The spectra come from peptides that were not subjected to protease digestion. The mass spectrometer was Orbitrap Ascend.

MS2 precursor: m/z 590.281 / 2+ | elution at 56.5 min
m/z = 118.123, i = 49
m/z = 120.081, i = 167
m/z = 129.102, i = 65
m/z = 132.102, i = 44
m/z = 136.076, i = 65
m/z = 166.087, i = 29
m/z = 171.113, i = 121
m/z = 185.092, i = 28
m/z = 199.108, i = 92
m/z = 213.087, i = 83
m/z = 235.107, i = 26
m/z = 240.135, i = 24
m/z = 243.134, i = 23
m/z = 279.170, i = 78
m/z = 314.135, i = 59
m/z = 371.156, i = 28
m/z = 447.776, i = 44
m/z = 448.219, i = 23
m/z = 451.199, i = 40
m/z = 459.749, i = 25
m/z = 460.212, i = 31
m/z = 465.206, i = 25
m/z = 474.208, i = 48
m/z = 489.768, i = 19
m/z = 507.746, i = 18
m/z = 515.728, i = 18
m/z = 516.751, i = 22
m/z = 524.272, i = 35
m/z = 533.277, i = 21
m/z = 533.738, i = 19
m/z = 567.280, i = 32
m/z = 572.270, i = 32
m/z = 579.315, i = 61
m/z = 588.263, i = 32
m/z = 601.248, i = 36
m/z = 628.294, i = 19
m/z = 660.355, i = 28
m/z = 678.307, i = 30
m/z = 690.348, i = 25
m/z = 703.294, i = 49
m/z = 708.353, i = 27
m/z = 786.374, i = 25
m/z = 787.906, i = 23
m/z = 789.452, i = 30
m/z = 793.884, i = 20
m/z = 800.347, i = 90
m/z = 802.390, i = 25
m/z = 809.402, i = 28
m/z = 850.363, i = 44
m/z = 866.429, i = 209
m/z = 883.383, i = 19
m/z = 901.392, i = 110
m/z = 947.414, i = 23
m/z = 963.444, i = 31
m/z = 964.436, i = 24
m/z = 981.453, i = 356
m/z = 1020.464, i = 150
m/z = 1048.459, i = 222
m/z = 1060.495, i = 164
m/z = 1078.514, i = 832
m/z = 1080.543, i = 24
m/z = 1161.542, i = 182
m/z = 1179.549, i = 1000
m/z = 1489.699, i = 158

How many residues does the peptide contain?
Its length is 11 residues.

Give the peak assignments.
y1 +L 132.102
y2 +F 279.170
y5 +KGD 579.315
y6 +E 708.353
y7 +T 809.402
y8 +G 866.429
y9 +D 981.453
y10 +P 1078.514
b2 +TP 199.108
b3 +D 314.135
b4 +G 371.156
b6 +TE 601.248
b9 +KGD 901.392
b9^2 451.199
b10 +F 1048.459
y6-18 690.348
y9-18 963.444
y9-17 964.436
y10-18 1060.495
b9-18 883.383
b10-18^2 515.728
a2 171.113
a10 1020.464
p 1179.549
int PD-28 185.092
int PD 213.087
int KGDF 448.219
int PDGTEK 628.294
imm F 120.081

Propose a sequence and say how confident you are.
TPDGTEKGDFL (confidence 99%)

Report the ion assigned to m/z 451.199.
The ion at m/z 451.199 is b9^2, corresponding to the first 9 residues (TPDGTEKGD), charge 2+.

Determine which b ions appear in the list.
b2, b3, b4, b6, b9 and b10.

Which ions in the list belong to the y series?
y1, y2, y5, y6, y7, y8, y9 and y10.

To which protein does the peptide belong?
Hexokinase-2 (HK2, P52789), residues 519 to 529.